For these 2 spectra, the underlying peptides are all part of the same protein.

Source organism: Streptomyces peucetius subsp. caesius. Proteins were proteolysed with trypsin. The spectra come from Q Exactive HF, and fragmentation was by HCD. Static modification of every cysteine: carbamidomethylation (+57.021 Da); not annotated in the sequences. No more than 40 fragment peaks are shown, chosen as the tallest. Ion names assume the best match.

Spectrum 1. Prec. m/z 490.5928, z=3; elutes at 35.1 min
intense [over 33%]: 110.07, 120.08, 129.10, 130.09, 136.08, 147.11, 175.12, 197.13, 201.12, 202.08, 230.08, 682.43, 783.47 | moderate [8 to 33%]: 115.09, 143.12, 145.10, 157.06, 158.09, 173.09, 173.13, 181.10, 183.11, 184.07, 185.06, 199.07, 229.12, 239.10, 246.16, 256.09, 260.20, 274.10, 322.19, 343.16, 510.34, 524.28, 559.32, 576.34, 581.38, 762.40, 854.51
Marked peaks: 147.11 [y1]; 260.20 [y2]; 510.34 [y4]; 581.38 [y5]; 682.43 [y6]; 783.47 [y7]; 854.51 [y8]; 230.08 [b2]; 343.16 [b3]; 129.10 [y1-H2O]; 130.09 [y1-NH3]; 202.08 [a2]; 256.09 [internal GDT-H2O]; 274.10 [internal GDT]; 322.19 [internal AHL]; 110.07 [imm(H)]
Potential peptides:
1) NDLGDTATTAHLLK (99%)

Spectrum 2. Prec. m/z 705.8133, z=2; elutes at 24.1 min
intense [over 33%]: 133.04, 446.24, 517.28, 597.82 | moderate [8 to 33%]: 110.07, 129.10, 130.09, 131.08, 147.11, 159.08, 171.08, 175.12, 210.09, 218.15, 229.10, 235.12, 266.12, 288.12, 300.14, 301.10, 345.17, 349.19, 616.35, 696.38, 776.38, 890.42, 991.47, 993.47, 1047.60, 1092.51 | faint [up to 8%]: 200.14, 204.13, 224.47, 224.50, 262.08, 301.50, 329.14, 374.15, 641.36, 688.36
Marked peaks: 147.11 [y1]; 218.15 [y2]; 349.19 [y3]; 446.24 [y4]; 517.28 [y5]; 616.35 [y6]; 776.38 [y7]; 890.42 [y8]; 991.47 [y9]; 1092.51 [y10]; 159.08 [b2]; 129.10 [y1-H2O]; 130.09 [y1-NH3]; 200.14 [y2-H2O]; 301.10 [b3-H2O]; 131.08 [a2]; 229.10 [internal PM]; 262.08 [internal CT]; 300.14 [internal APM]; 374.15 [internal NCV]; 133.04 [imm(C(cam))]
Potential peptides:
1) ASCTTNCVAPMAK (99%)

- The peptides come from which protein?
  Type I glyceraldehyde-3-phosphate dehydrogenase (gap, A0ABY6I3E6).

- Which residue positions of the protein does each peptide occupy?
  NDLGDTATTAHLLK (34-47), ASCTTNCVAPMAK (151-163).

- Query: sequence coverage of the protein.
  The covered part amounts to 27 of 336 residues (8%).